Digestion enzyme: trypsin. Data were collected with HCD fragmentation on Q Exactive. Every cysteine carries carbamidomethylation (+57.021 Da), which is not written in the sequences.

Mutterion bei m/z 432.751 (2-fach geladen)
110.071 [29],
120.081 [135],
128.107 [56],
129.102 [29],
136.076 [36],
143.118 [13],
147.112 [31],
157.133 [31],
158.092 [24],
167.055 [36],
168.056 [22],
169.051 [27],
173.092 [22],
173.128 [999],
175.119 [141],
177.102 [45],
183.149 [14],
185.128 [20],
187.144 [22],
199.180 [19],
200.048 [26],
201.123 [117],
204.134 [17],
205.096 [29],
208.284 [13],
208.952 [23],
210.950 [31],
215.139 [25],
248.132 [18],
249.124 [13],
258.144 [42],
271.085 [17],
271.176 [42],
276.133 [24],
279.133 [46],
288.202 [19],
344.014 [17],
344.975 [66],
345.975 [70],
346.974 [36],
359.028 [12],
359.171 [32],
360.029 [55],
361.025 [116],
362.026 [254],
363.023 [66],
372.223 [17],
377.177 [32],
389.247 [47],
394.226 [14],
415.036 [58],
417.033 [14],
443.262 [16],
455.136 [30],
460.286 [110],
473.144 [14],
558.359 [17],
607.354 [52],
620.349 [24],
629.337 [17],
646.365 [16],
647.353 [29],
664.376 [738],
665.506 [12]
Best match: SIGFATIR
Probability correct: 0.99
Elemental formula: C39H65N11O11
Explained intensity: 64%
Backbone bonds with an ion: 6 of 7
Measured neutral mass: 863.487 Da
Residues the ladder does not order: S1-I2
Labelled peaks:
| m/z | ion |
|---|---|
| 175.119 | y1 +R |
| 288.202 | y2 +I |
| 389.247 | y3 +T |
| 460.286 | y4 +A |
| 607.354 | y5 +F |
| 664.376 | y6 +G |
| 201.123 | b2 +SI |
| 258.144 | b3 +G |
| 158.092 | y1-NH3 |
| 271.176 | y2-NH3 |
| 372.223 | y3-NH3 |
| 443.262 | y4-NH3 |
| 646.365 | y6-H2O |
| 647.353 | y6-NH3 |
| 173.128 | a2 |
| 173.092 | internal AT |
| 177.102 | internal GF-CO |
| 187.144 | internal TI-CO |
| 205.096 | internal GF |
| 215.139 | internal TI |
| 276.133 | internal GFA |
| 120.081 | Imm-F |